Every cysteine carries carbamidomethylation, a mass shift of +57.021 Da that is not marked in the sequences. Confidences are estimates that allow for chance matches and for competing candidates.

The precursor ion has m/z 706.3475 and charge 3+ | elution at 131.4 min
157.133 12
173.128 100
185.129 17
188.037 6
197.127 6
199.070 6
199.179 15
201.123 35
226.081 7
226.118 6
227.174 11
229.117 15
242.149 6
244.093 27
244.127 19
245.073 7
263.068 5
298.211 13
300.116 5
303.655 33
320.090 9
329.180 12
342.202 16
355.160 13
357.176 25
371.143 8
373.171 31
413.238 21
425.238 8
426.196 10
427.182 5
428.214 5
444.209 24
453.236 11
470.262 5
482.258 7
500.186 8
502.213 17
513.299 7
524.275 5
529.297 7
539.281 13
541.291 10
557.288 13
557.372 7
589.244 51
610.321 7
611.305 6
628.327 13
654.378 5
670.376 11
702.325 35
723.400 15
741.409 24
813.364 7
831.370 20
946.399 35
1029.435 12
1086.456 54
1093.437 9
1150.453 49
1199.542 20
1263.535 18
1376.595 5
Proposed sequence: SLQDIIAILGM[Oxidation]DELSEED[Dehydrated]K
Estimated probability: 0.90
Modified residues: oxidation on M11 and dehydration on D18
Chemical formula: C90H149N21O35S
Precursor error: -1.8 ppm
Cleavages seen: 16 of 18
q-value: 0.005
Precursor neutral mass: 2116.021 Da
Order taken from the database: S1-L2, D18-K19
Peak labels:
157.133 12 IA-CO internal
173.128 100 a2
185.129 17 IA internal
188.037 6 unknown
197.127 6 unknown
199.070 6 unknown
199.179 15 II-CO internal
201.123 35 b2
226.081 7 unknown
226.118 6 y2-H2O
227.174 11 II internal
229.117 15 DI internal
242.149 6 LQ internal
244.093 27 QD internal
244.127 19 y2
245.073 7 unknown
263.068 5 M[Oxidation]D internal
298.211 13 IIA internal
300.116 5 unknown
303.655 33 unknown
320.090 9 GM[Oxidation]D internal
329.180 12 b3
342.202 16 DII internal
355.160 13 y3-H2O
357.176 25 LQD internal
371.143 8 unknown
373.171 31 y3
413.238 21 DIIA internal
425.238 8 unknown
426.196 10 b4-H2O
427.182 5 b4-NH3
428.214 5 unknown
444.209 24 b4
453.236 11 unknown
470.262 5 LQDI internal
482.258 7 unknown
500.186 8 unknown
502.213 17 y4
513.299 7 unknown
524.275 5 unknown
529.297 7 a5
539.281 13 b5-H2O
541.291 10 unknown
557.288 13 b5
557.372 7 unknown
589.244 51 y5
610.321 7 unknown
611.305 6 unknown
628.327 13 unknown
654.378 5 unknown
670.376 11 b6
702.325 35 y6
723.400 15 b7-H2O
741.409 24 b7
813.364 7 y7-H2O
831.370 20 y7
946.399 35 y8
1029.435 12 y9-CH4SO
1086.456 54 y10-CH4SO
1093.437 9 y9
1150.453 49 y10
1199.542 20 y11-CH4SO
1263.535 18 y11
1376.595 5 unknown

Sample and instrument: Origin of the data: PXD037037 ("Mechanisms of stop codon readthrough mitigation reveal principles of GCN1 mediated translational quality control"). Species listed for the study: Caenorhabditis elegans and Homo sapiens. Proteolytic enzyme: trypsin. The peptide ions were fragmented by HCD; the mass spectrometer was Q Exactive HF.